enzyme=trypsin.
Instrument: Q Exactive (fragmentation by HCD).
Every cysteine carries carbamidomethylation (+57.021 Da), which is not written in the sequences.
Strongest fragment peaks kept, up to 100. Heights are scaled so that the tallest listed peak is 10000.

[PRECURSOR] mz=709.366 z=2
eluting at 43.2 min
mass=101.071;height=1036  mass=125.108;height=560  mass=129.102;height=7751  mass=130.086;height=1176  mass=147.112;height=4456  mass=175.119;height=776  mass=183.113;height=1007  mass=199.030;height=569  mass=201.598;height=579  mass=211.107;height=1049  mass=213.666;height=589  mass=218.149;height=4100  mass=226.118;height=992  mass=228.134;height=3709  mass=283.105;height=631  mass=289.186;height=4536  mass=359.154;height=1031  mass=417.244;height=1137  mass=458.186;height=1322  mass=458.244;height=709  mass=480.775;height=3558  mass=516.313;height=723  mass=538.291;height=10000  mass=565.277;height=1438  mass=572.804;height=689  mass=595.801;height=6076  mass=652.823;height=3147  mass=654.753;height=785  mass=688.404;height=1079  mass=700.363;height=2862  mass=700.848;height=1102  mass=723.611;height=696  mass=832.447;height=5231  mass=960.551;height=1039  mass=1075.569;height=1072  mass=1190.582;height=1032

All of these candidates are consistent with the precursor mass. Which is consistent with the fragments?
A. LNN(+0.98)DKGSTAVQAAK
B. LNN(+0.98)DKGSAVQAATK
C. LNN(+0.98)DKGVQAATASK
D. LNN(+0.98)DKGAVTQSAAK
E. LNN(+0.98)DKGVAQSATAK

Pick A, LNN(+0.98)DKGSTAVQAAK. Series b and y, matched ions: 16 for A, 12 for B, 11 for C, 14 for D and 12 for E.

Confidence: 0.99
Ion assignments: 101.071 = imm Q | 129.102 = y1-H2O | 130.086 = y1-NH3 | 147.112 = y1 | 211.107 = b2-NH3 | 218.149 = y2 | 228.134 = b2 | 289.186 = y3 | 359.154 = internal N(+0.98)DK | 417.244 = y4 | 458.186 = b4 | 480.775 = y10++ | 516.313 = y5 | 538.291 = y11++ | 565.277 = b11++ | 595.801 = y12++ | 652.823 = y13++ | 688.404 = y7 | 700.363 = precursor-H2O++ | 700.848 = precursor-NH3++ | 832.447 = y9 | 960.551 = y10 | 1075.569 = y11